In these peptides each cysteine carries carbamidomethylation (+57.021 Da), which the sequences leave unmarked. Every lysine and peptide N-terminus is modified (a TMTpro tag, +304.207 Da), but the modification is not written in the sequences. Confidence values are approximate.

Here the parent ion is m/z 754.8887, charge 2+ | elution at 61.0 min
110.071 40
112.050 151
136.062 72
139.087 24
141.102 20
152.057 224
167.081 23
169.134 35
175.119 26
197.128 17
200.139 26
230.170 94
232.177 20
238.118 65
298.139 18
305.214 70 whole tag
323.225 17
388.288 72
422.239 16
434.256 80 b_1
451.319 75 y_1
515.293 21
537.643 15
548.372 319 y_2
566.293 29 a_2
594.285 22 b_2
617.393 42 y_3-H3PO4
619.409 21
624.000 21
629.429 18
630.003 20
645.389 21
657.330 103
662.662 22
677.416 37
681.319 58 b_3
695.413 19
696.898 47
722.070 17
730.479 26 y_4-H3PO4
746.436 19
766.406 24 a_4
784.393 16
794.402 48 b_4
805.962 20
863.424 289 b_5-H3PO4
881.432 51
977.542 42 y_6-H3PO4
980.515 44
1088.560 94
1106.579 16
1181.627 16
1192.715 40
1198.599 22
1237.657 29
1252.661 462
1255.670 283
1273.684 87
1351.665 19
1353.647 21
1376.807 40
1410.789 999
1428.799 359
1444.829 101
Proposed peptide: ECSLS(ph)PK
Confidence: firm
Alternative assignments: none
Mods: phosphorylation on S5
Chemical formula: C49[13C]14H108N11[15N]4O22PS
Theoretical neutral mass: 1507.7603 Da
Mass error: +1.7 ppm
Intensity explained: 22%
Bond coverage: 6 of 6
Neutral mass: 1507.763 Da
Residues whose order the peaks leave open: none

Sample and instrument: The biological material was derived from Rattus norvegicus. Digestion: trypsin. The mass spectrometer used for acquisition was Q Exactive HF.